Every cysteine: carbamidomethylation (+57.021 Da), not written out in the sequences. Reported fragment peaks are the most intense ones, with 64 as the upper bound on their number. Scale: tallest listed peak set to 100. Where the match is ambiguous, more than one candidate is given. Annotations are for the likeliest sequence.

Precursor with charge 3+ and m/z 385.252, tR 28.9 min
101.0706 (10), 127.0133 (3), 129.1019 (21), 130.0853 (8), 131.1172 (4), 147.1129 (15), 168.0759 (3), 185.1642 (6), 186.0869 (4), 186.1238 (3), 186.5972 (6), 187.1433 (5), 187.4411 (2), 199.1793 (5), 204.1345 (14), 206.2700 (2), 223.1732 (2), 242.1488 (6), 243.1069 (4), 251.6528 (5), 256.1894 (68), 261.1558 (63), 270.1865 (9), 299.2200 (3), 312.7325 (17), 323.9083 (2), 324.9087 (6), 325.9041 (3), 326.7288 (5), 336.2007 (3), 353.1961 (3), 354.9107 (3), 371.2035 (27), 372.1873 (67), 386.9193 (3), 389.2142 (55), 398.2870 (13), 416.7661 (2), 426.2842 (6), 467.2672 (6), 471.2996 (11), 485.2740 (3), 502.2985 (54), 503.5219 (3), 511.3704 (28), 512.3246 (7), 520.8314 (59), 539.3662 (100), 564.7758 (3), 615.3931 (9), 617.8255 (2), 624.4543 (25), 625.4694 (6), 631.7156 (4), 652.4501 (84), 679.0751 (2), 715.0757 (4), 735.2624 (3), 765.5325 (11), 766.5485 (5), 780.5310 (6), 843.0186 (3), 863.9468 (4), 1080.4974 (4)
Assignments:
y1 +K: 147.1129
y2 +G: 204.1345
y3 +G: 261.1558
y4 +Q: 389.2142
y5 +I: 502.2985
y5²⁺: 251.6528
y9²⁺: 471.2996
y10²⁺ +V: 520.8314
b4: 426.2842
b5 +I: 539.3662
b5²⁺: 270.1865
b6 +I: 652.4501
b6²⁺: 326.7288
b7 +I: 765.5325
y1-H2O: 129.1019
y1-NH3: 130.0853
y2-H2O: 186.1238
y4-H2O: 371.2035
y4-NH3: 372.1873
y4-NH3²⁺: 186.5972
y5-NH3: 485.2740
a2: 185.1642
a4: 398.2870
a5: 511.3704
a6: 624.4543
int(QG): 186.0869
int(IQ): 242.1488
int(QGG): 243.1069
immonium Q: 101.0706
Suggested sequence: IVRGIIIQGGK
Reliability: firm
Modified residues: none; Molecular formula: C52H96N16O13; Monoisotopic mass: 1152.7343 Da; Explained intensity: 78%; Cleavages seen: 9 of 10; Species: Homo sapiens; Order not fixed by the main ion series: R3-G4

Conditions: Species sampled: Homo sapiens. The peptides come from proteins digested with trypsin. Fragmentation = HCD.